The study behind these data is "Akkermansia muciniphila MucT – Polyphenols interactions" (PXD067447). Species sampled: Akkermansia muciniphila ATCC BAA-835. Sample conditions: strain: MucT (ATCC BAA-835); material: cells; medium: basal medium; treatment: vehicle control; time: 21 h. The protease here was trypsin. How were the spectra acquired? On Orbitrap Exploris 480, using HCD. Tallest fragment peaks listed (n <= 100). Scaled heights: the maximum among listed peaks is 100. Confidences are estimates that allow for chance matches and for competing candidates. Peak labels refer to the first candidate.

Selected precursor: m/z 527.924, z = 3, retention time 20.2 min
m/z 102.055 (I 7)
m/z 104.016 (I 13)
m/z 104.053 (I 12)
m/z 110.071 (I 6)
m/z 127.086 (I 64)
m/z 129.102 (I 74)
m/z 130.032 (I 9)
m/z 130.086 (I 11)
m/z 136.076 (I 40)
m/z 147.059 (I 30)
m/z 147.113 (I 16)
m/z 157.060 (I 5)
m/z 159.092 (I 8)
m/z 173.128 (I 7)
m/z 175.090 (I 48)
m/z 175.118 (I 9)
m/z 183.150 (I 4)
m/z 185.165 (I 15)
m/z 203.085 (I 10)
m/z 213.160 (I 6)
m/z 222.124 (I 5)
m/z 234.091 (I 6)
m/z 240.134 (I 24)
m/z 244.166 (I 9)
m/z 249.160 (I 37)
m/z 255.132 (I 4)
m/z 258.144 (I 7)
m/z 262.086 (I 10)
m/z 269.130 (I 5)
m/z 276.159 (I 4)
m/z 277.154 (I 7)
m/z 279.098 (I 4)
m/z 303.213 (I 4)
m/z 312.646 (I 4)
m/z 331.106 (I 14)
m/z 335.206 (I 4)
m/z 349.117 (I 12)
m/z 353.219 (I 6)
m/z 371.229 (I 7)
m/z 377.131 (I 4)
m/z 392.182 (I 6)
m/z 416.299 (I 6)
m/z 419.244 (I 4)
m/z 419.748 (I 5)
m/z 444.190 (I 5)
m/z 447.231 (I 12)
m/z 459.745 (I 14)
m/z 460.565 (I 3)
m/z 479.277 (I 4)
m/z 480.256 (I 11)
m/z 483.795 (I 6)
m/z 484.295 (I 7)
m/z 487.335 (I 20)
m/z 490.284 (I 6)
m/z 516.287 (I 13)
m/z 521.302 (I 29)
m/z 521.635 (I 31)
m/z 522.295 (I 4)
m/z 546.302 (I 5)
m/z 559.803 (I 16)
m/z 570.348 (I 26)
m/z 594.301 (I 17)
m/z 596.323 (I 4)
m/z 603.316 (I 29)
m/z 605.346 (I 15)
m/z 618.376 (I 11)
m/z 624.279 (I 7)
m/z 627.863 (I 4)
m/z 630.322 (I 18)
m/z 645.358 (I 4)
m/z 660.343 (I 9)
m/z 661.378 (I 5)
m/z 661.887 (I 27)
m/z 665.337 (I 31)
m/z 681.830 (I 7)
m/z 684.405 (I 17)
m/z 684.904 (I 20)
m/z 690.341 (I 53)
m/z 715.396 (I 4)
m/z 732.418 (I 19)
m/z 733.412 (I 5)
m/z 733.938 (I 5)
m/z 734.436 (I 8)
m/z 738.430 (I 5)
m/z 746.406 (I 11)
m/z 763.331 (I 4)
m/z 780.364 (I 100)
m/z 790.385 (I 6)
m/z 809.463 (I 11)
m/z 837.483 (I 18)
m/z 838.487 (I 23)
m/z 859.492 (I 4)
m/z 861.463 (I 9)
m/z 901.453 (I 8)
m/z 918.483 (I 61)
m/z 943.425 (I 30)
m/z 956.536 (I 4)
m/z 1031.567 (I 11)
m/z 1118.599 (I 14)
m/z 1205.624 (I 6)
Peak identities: 147.11 -> y1 | 303.21 -> y2 | 416.30 -> y3 | 487.34 -> y4 | 618.38 -> y5 | 732.42 -> y6 | 861.46 -> y7 | 918.48 -> y8 | 459.75 -> y8++ | 1031.57 -> y9 | 516.29 -> y9++ | 1118.60 -> y10 | 559.80 -> y10++ | 1205.62 -> y11 | 603.32 -> y11++ | 690.34 -> y12++ | 460.57 -> y12+++ | 203.09 -> b2 | 377.13 -> b3 | 129.10 -> y1-H2O | 130.09 -> y1-NH3 | 715.40 -> y6-NH3 | 901.45 -> y8-NH3 | 681.83 -> y12-NH3++ | 175.09 -> a2 | 240.13 -> int SIG-H2O | 258.14 -> int SIG | 331.11 -> int C(pam)SS-H2O | 349.12 -> int C(pam)SS | 102.06 -> imm. E | 104.05 -> imm. M
Peptide matches:
* AMC(pam)SSIGENMALRK: 90%
Modifications: propionamide on C3
Elemental formula: C63H112N20O21S3
Calculated monoisotopic mass: 1580.7473 Da
Matched intensity: 38%
Bond coverage: 12 of 13
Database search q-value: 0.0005
Organism: Akkermansia muciniphila
Observed mass: 1580.750 Da
Residues whose order the peaks leave open: A1-M2